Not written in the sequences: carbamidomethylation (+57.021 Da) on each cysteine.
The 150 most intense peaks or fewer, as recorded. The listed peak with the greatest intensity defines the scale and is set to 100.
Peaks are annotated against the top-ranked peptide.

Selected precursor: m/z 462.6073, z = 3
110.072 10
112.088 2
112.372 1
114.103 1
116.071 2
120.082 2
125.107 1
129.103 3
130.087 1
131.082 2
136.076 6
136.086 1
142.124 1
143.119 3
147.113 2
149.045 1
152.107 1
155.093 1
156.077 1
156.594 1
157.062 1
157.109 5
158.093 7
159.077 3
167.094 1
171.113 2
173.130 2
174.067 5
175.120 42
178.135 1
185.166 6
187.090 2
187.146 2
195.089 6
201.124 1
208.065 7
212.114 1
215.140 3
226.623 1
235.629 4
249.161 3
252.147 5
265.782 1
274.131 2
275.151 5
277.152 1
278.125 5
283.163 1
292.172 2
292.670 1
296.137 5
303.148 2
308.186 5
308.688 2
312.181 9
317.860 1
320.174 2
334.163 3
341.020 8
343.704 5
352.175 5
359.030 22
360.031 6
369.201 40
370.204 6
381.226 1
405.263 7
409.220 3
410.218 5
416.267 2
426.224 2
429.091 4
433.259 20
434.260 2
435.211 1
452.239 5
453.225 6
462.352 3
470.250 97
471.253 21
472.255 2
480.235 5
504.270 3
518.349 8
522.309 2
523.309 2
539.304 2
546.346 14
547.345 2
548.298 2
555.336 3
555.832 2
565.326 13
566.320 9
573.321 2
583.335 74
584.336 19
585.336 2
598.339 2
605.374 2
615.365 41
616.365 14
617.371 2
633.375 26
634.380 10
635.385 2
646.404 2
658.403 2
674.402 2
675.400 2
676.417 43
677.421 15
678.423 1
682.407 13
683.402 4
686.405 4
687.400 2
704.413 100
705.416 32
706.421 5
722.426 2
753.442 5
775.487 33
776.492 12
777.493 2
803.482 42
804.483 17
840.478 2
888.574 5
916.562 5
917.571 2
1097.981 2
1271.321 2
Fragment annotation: 175.12 is y1 +R, 312.18 is y2 +H, 156.59 is y2^2+, 369.20 is y3 +G, 470.25 is y4 +T, 235.63 is y4^2+, 583.34 is y5 +L, 292.17 is y5^2+, 682.41 is y6 +V, 753.44 is y7 +A, 840.48 is y8 +S, 615.37 is y11^2+ +YLL, 320.17 is b2 +RY, 433.26 is b3 +L, 546.35 is b4 +L, 633.38 is b5 +S, 704.41 is b6 +A, 803.48 is b7 +V, 916.56 is b8 +L, 157.11 is y1-H2O, 158.09 is y1-NH3, 352.18 is y3-NH3, 452.24 is y4-H2O, 453.23 is y4-NH3, 226.62 is y4-H2O^2+, 565.33 is y5-H2O, 283.16 is y5-H2O^2+, 303.15 is b2-NH3, 308.19 is b5-H2O^2+, 686.41 is b6-H2O, 343.70 is b6-H2O^2+, 405.26 is a3, 518.35 is a4, 676.42 is a6, 775.49 is a7, 888.57 is a8, 131.08 is internal SA-CO, 143.12 is internal AV-CO, 159.08 is internal SA, 167.09 is internal GH-CO, 171.11 is internal AV, 173.13 is internal LS-CO, 187.15 is internal LT-CO, 195.09 is internal GH, 201.12 is internal LS, 215.14 is internal LT, 278.13 is internal TGH-H2O, 296.14 is internal TGH, 409.22 is internal LTGH, 110.07 is imm(H), 112.09 is imm(R-NH3), 136.08 is imm(Y), 308.69 is b5-H2O^2+ isotope, 370.20 is y3 isotope, 434.26 is b3 isotope, 471.25 is y4 isotope, 472.26 is y4 2nd isotope, 547.35 is b4 isotope, 584.34 is y5 isotope, 585.34 is y5 2nd isotope, 634.38 is b5 isotope, 635.39 is b5 2nd isotope, 677.42 is a6 isotope, 678.42 is a6 2nd isotope, 705.42 is b6 isotope, 706.42 is b6 2nd isotope, 776.49 is a7 isotope, 777.49 is a7 2nd isotope, 804.48 is b7 isotope, 917.57 is b8 isotope
Proposed peptide: RYLLSAVLTGHR, probability 99%
Modified residues: none
Molecular formula: C62H104N20O16
Calculated mass: 1384.7939 Da
Precursor error: +4.4 ppm
Explained intensity: 83%
Residues the ladder does not order: none

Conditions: The sample analysed here came from Homo sapiens. Acquired with HCD fragmentation.